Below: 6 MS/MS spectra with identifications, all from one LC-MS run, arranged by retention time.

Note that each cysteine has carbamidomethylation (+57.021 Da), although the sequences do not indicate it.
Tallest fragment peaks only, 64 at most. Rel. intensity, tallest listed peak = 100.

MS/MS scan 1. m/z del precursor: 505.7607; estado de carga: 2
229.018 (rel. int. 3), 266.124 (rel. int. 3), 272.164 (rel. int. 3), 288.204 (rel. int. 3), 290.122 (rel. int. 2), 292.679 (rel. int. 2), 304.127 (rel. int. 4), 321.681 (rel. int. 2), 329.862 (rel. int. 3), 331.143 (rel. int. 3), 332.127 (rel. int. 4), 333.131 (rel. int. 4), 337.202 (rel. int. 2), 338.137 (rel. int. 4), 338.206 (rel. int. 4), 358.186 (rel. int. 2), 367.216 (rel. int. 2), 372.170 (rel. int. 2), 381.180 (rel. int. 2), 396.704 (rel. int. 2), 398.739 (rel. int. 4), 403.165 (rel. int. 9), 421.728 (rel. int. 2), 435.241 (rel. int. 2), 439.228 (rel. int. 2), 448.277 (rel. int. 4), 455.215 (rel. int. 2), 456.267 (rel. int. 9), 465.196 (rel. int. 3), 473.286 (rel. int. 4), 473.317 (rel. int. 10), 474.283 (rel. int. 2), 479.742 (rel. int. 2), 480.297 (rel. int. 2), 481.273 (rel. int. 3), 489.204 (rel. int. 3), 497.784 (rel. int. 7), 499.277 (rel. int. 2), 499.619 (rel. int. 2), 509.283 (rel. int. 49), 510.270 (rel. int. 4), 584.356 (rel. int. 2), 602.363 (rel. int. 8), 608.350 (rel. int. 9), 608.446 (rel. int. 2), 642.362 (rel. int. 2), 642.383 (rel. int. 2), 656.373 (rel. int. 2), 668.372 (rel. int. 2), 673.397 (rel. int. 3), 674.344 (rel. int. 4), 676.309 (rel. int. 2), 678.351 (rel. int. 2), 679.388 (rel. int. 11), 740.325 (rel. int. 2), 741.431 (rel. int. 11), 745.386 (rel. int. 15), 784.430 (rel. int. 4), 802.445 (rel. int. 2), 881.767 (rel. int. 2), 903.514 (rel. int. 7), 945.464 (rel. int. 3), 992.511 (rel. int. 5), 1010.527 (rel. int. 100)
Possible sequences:
1. (pyro)-QGYAVGAHPK (confidence 90%)
Annotation: {"266.12": "GAH internal", "304.13": "a3", "332.13": "b3", "403.17": "b4", "421.73": "y8^2+", "509.28": "y5", "608.35": "y6", "679.39": "y7"}

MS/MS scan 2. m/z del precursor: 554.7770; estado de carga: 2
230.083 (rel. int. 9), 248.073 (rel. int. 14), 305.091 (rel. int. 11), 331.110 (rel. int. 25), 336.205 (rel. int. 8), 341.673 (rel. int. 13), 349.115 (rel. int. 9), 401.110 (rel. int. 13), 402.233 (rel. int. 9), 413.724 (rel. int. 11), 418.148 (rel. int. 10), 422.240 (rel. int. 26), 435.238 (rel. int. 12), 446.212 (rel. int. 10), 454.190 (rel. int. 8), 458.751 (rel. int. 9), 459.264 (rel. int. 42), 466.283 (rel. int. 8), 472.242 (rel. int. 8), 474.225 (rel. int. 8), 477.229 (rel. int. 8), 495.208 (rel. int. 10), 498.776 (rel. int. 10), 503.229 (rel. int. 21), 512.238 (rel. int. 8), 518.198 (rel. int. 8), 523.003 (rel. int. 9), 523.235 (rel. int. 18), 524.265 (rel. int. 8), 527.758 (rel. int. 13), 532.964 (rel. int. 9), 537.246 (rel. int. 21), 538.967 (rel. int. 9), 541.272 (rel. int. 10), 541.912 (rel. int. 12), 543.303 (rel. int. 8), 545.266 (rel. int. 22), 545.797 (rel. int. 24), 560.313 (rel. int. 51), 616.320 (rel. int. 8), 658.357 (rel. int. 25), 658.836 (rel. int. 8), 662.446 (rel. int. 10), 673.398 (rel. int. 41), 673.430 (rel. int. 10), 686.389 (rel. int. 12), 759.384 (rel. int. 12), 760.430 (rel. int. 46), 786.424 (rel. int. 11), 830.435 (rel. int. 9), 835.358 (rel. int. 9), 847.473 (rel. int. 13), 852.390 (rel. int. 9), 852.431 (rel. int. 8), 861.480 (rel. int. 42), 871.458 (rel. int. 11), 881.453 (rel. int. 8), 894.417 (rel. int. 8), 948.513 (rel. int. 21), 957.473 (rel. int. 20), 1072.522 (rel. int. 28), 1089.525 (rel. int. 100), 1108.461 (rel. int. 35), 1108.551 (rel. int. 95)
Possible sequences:
1. CSTSITGLNR (confidence 99%)
Annotation: {"248.07": "b2", "331.11": "b3-H2O", "349.12": "b3", "422.24": "y8-H2O^2+", "459.26": "y4", "560.31": "y5", "673.40": "y6", "760.43": "y7", "861.48": "y8", "948.51": "y9"}

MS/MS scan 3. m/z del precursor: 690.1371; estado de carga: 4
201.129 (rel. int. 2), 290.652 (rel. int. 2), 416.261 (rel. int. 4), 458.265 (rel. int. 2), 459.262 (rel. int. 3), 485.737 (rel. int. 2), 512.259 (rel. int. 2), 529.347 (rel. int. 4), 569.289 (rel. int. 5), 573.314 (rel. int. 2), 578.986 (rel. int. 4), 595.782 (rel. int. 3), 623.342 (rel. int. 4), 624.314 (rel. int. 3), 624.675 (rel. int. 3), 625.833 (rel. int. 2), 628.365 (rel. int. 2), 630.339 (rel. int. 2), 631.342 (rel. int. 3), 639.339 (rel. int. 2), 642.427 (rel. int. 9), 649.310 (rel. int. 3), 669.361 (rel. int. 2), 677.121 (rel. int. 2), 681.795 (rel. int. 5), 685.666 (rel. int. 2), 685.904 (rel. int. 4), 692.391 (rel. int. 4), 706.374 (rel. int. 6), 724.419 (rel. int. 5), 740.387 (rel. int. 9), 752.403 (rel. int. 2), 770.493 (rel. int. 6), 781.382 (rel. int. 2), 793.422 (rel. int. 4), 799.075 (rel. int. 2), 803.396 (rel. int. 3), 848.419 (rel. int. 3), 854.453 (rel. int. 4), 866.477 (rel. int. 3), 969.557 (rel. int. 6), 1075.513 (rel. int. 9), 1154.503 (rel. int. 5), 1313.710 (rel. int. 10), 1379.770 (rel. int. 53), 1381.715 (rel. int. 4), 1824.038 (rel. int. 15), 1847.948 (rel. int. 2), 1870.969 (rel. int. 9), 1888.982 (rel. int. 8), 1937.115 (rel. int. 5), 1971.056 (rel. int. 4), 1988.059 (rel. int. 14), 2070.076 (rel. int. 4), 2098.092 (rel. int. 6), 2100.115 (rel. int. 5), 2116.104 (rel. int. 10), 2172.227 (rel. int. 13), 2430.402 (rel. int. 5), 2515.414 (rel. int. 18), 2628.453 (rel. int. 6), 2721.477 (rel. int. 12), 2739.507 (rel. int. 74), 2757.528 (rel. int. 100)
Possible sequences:
1. ELSKEPHLATTPRDEALVQLLLQR (confidence 90%)
Annotation: {"416.26": "y3", "458.27": "b4", "529.35": "y4", "569.29": "b5-H2O", "630.34": "b17^3+", "642.43": "y5", "724.42": "y19^3+", "770.49": "y6", "803.40": "b7-H2O", "1824.04": "y16", "1870.97": "b17-H2O", "1888.98": "b17", "1937.12": "y17", "1971.06": "b18-NH3", "1988.06": "b18", "2098.09": "b19-H2O", "2116.10": "b19", "2515.41": "y22", "2628.45": "y23", "2757.53": "precursor"}

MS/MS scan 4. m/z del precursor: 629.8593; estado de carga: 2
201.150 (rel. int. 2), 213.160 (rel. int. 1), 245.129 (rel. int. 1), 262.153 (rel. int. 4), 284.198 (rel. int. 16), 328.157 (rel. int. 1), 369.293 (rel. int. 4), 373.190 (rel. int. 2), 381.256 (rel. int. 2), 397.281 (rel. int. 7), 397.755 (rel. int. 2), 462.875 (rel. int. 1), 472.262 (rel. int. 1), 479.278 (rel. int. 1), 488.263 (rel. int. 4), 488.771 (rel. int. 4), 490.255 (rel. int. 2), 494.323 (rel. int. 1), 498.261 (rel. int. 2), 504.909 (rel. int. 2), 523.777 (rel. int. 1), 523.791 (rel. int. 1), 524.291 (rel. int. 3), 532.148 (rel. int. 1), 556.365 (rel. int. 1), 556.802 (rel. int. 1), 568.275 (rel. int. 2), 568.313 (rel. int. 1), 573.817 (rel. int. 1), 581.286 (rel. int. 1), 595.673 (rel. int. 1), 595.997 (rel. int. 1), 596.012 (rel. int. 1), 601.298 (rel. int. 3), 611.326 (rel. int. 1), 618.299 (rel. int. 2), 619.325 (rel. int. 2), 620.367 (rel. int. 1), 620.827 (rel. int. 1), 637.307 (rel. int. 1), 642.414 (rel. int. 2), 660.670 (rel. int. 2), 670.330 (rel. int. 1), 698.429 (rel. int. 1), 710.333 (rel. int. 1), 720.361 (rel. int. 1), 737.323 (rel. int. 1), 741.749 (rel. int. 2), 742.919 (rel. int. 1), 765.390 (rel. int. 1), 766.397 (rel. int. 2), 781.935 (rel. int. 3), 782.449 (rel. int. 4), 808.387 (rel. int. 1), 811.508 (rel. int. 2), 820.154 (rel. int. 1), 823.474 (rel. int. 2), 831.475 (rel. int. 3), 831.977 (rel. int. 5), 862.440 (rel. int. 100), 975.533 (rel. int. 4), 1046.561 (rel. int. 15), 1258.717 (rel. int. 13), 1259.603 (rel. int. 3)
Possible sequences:
1. LVALPFQLDSR (confidence 99%)
Annotation: {"213.16": "b2", "245.13": "y2-NH3", "262.15": "y2", "284.20": "b3", "373.19": "PFQ internal", "397.28": "b4", "488.26": "y8^2+", "490.26": "y4", "523.79": "y9^2+", "601.30": "y5-NH3", "765.39": "y6", "862.44": "y7", "975.53": "y8", "1046.56": "y9", "1258.72": "precursor"}

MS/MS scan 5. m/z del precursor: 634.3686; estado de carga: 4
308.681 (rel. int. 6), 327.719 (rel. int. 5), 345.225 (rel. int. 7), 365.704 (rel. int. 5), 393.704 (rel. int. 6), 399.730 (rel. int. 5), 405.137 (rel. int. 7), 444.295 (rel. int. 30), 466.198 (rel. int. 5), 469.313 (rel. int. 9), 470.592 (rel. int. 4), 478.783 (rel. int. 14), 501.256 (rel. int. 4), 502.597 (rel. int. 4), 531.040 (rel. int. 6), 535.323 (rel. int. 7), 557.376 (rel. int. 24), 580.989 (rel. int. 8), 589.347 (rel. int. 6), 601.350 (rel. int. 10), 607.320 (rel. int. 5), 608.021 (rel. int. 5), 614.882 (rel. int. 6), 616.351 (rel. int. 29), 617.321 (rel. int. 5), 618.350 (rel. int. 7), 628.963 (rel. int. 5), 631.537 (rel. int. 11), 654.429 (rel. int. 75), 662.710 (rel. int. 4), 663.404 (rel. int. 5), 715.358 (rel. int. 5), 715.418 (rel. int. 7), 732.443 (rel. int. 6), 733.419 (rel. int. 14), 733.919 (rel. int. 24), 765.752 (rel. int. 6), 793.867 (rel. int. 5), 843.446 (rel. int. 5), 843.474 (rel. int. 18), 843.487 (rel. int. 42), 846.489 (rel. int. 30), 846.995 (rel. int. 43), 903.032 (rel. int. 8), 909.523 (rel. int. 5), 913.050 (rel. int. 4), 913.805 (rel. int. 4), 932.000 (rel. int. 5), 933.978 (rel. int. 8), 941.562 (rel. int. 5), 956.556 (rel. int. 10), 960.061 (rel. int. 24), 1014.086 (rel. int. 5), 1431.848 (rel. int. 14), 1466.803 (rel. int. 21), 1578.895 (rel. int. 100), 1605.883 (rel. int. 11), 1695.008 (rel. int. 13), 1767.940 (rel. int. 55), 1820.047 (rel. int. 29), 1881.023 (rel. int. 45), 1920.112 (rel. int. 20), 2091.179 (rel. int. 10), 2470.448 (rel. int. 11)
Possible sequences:
1. KIVGAM(ox)VQIITYRDYLPLVLGR (confidence 99%)
Annotation: {"308.68": "b6^2+", "327.72": "y6^2+", "345.23": "y3", "444.30": "y4", "469.31": "b5", "478.78": "b9^2+", "535.32": "b10^2+", "557.38": "y5", "601.35": "y10^2+", "616.35": "b6", "654.43": "y6", "715.42": "b7", "733.42": "y12^2+", "733.92": "y12^2+ isotope", "843.47": "b8", "846.49": "y14^2+", "847.00": "y14^2+ isotope", "932.00": "b16-H2O^2+", "956.56": "b9", "960.06": "y16^2+", "1578.90": "y13", "1767.94": "b15", "1820.05": "y15", "1881.02": "b16", "2091.18": "b18"}

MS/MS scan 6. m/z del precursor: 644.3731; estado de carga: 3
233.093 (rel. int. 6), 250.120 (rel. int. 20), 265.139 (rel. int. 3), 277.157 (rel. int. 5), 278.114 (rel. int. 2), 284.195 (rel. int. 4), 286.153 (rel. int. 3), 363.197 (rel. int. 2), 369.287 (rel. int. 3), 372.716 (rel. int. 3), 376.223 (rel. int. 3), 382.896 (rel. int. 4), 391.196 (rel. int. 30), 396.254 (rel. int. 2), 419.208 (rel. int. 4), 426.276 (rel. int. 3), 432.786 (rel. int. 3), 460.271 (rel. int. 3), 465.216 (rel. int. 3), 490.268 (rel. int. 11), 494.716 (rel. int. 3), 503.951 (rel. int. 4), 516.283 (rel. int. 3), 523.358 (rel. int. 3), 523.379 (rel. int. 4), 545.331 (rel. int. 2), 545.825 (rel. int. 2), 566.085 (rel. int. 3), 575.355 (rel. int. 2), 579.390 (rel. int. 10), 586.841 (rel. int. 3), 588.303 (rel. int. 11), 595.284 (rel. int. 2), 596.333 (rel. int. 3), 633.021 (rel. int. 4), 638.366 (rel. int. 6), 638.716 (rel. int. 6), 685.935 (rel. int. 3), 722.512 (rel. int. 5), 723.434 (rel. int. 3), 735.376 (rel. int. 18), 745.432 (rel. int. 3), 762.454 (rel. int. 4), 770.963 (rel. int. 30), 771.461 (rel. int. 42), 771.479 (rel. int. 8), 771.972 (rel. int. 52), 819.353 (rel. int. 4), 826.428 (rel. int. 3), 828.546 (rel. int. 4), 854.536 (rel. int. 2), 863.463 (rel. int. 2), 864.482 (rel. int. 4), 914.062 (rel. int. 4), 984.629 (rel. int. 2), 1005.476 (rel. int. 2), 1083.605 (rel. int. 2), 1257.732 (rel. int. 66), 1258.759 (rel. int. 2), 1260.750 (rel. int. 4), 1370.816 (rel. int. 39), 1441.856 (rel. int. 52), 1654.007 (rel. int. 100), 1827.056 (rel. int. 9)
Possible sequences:
1. NYLVALPALLKFPSTQR (confidence 99%)
Annotation: {"250.12": "a2", "277.16": "YL internal", "278.11": "b2", "284.20": "LVA internal", "286.15": "y2-NH3", "363.20": "a3", "376.22": "YLV internal", "391.20": "b3", "490.27": "b4", "523.36": "PALLK internal", "545.33": "y9^2+", "588.30": "y5", "638.37": "precursor-H2O^3+", "735.38": "y6", "762.45": "y14-NH3^2+", "770.96": "y14^2+", "771.46": "y14^2+ isotope", "863.46": "y7", "1257.73": "y11", "1370.82": "y12", "1441.86": "y13", "1654.01": "y15"}

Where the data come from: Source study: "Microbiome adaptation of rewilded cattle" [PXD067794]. The sample is from Bos taurus. Recorded for this sample: material: feces; setting: rewilded free-ranging herd, forest and coastal foraging; extract: microbial cell protein, in-gel tryptic digest. Enzyme used for proteolysis: trypsin. Mass spectrometer: timsTOF Pro.